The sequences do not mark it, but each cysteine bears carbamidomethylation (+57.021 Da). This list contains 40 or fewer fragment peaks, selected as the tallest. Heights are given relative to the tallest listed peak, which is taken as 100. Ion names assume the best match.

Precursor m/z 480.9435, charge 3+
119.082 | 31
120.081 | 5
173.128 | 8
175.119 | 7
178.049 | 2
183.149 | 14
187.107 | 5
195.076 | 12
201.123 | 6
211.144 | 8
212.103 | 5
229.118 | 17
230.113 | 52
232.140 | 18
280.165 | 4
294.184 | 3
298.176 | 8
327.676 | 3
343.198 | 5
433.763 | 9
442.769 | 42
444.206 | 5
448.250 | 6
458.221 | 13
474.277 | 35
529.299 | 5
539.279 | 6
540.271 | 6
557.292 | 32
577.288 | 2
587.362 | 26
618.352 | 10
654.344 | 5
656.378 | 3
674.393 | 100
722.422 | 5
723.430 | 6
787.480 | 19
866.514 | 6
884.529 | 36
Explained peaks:
175.119,y1 +R
232.140,y2 +G
474.277,y3 +K(+114.04)
587.362,y4 +L
294.184,y4 2+
674.393,y5 +S
787.480,y6 +L
884.529,y7 +P
442.769,y7 2+
230.113,b2 +TQ
343.198,b3 +I
458.221,b4 +D
557.292,b5 +V
654.344,b6 +P
656.378,y5-H2O
866.514,y7-H2O
433.763,y7-H2O 2+
212.103,b2-H2O
539.279,b5-H2O
540.271,b5-NH3
529.299,a5
173.128,int(LS-CO)
183.149,int(PL-CO)
201.123,int(LS)
211.144,int(PL)
229.118,int(ID)
280.165,int(PLS-H2O)
298.176,int(PLS)
Proposed sequence: TQIDVPLSLK(+114.04)GR (99%)
Mods: a diglycine remnant of ubiquitin on K10; Elemental formula: C62H109N19O20; Monoisotopic mass: 1439.8096 Da; Mass error: -0.7 ppm; Bonds covered: 10 of 11; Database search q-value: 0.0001; From protein: Receptor-interacting serine/threonine-protein kinase 1 (Ripk1, Q60855); Position in protein: 106-117; Taxon: Mus musculus

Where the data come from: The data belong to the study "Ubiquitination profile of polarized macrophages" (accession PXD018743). The sample under study is from Mus musculus. The sample: material: macrophages; treatment: interleukin-4; extract: K-ε-GG ubiquitin remnant peptide enrichment. Peptides were generated by digestion with trypsin. The mass spectrometer used was Q Exactive, with HCD as the fragmentation method.